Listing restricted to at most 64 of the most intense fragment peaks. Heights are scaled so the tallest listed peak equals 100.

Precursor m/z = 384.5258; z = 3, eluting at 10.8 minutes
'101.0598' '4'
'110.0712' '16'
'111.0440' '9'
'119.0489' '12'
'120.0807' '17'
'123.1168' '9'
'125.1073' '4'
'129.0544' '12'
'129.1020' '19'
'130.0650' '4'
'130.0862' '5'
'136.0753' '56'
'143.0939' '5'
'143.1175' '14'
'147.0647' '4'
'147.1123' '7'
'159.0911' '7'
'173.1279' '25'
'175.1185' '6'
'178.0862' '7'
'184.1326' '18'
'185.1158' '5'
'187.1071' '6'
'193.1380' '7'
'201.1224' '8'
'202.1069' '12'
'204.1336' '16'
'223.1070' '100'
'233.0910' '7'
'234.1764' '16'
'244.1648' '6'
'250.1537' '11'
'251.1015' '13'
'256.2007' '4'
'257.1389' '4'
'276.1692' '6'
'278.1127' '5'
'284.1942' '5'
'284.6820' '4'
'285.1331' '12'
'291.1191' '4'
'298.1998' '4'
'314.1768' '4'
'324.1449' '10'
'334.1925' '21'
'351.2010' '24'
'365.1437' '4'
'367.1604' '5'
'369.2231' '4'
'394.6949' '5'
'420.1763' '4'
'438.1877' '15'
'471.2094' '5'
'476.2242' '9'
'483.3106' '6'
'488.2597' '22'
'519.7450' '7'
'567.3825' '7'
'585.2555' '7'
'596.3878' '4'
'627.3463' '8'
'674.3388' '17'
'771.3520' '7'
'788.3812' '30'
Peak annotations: 147.11 = y(1) +K, 488.26 = y(3) +H(+57.02)F, 674.34 = y(4) +W, 788.38 = y(5) +N, 394.69 = y(5)^2+, 476.22 = y(6)^2+ +Y, 519.75 = y(7)^2+ +S, 201.12 = b(2) +LS, 129.10 = y(1)-18, 130.09 = y(1)-17, 276.17 = y(2)-18, 771.35 = y(5)-17, 173.13 = a(2), 365.14 = internal-SYN, 110.07 = immonium H, 120.08 = immonium F, 136.08 = immonium Y, 159.09 = immonium W
Peptide call: LSYNWH(+57.02)FK
Conf.: toss-up
Lower-ranked matches: LSYNWHFK(+57.02), long shot
Neutral mass: 1150.556 Da

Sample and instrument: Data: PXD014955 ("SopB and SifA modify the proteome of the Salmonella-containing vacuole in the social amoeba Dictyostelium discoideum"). The study's record names Dictyostelium discoideum and Salmonella enterica subsp. enterica serovar Typhimurium str. 14028S. Conditions of this sample: fraction: gel slice 3. The proteins had been digested by trypsin. Spectra from Q Exactive, fragmentation method HCD.